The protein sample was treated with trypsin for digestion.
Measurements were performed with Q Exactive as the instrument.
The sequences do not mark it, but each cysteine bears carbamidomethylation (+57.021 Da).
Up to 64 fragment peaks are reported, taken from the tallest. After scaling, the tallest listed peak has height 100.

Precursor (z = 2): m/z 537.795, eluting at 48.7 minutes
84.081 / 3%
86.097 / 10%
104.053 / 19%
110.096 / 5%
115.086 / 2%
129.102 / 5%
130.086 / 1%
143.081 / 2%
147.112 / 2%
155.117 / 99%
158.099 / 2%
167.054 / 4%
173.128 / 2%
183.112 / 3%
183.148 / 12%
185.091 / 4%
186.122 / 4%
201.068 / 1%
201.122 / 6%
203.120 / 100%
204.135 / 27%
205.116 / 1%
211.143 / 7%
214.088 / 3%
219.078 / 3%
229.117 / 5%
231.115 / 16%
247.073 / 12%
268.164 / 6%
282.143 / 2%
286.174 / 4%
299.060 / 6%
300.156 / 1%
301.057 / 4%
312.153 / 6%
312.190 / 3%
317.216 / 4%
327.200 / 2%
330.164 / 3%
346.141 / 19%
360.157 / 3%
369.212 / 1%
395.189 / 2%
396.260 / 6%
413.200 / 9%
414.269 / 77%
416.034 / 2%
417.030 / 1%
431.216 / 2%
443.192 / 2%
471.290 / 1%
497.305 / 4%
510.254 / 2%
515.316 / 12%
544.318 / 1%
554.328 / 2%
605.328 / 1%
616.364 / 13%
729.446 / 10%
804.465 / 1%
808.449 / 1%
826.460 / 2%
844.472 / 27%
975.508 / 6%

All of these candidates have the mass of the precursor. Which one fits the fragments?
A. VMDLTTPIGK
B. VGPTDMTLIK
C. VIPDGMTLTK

A

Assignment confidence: firm
Assignments: 84.081 immonium K-17; 86.097 immonium L/I; 104.053 immonium M; 129.102 y1-18; 130.086 y1-17; 147.112 y1; 183.148 internal PI-28; 186.122 y2-18; 201.122 internal DL-28; 203.120 a2; 204.135 y2; 211.143 internal PI; 219.078 internal MD-28; 229.117 internal DL; 231.115 b2; 247.073 internal MD; 268.164 internal PIG; 282.143 internal TTP-18; 300.156 internal TTP; 312.153 internal DLT-18; 312.190 internal TPI; 317.216 y3; 330.164 internal DLT; 346.141 b3; 360.157 internal MDL; 369.212 internal TPIG; 396.260 y4-18; 414.269 y4; 497.305 y5-18; 515.316 y5; 616.364 y6; 729.446 y7; 826.460 y8-18; 844.472 y8; 975.508 y9